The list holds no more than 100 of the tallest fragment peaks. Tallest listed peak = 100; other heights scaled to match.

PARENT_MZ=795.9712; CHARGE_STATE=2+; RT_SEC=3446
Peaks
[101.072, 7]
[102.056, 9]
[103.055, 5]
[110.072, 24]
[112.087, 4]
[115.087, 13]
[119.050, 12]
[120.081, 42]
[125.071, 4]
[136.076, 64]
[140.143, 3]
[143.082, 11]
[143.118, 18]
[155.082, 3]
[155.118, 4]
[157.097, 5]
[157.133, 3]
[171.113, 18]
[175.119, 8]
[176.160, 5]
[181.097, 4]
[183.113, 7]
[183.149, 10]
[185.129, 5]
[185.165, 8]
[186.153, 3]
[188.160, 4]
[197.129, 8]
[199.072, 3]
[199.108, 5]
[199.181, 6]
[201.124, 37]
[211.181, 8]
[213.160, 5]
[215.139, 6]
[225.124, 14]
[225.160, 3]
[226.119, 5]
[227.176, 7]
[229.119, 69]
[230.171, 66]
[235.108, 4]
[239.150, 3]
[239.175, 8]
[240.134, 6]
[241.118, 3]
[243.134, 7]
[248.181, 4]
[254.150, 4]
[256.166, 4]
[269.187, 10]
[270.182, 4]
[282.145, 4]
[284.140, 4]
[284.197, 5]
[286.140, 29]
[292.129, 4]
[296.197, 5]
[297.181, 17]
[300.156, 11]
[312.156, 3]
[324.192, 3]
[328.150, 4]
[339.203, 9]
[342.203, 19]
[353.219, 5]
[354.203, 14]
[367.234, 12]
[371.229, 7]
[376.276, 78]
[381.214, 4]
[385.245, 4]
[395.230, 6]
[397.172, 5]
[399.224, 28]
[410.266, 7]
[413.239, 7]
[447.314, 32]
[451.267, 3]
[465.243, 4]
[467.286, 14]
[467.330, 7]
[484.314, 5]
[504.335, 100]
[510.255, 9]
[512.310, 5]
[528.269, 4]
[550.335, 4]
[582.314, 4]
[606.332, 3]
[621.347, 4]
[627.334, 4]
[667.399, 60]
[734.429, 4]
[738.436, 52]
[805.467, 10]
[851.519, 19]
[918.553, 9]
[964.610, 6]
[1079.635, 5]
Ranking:
#1 VELGIDLLAYGAK[TMT6plex]	near certain
Formula: C71[13C]4H124N15[15N]O21; Mass error: +3.0 ppm; Cleavages seen: 11 of 12; Species: Mus musculus; Order taken from the database: V1-E2
Assignments: 376.28 [y1] | 447.31 [y2] | 504.34 [y3] | 667.40 [y4] | 738.44 [y5] | 851.52 [y6] | 964.61 [y7] | 1079.64 [y8] | 229.12 [b2] | 342.20 [b3] | 399.22 [b4] | 512.31 [b5] | 627.33 [b6] | 324.19 [b3-H2O] | 381.21 [b4-H2O] | 201.12 [a2] | 371.23 [a4] | 484.31 [a5] | 143.12 [int. LG-CO] | 157.13 [int. LA-CO] | 171.11 [int. LG] | 185.13 [int. LA] | 199.18 [int. LL-CO] | 215.14 [int. EL-CO] | 225.12 [int. EL-H2O] | 227.18 [int. LL] | 235.11 [int. AY] | 243.13 [int. EL] | 282.15 [int. ELG-H2O] | 284.20 [int. LGI] | 286.14 [int. GID] | 292.13 [int. AYG] | 300.16 [int. ELG] | 413.24 [int. ELGI] | 102.06 [immonium E] | 136.08 [immonium Y] | 230.17 [tag ion]

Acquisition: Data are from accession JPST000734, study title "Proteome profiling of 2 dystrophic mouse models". The sample was prepared from Mus musculus. The sample: strain: C57BL/6 background; material: tibialis anterior muscle; health: mixed: healthy and Duchenne muscular dystrophy models; multiplexed genotypes: wild type, mdx, mdx52 (3 mice each); fraction: IEF fraction 33. Protease: trypsin. Fragmentation: HCD; instrument: Q Exactive.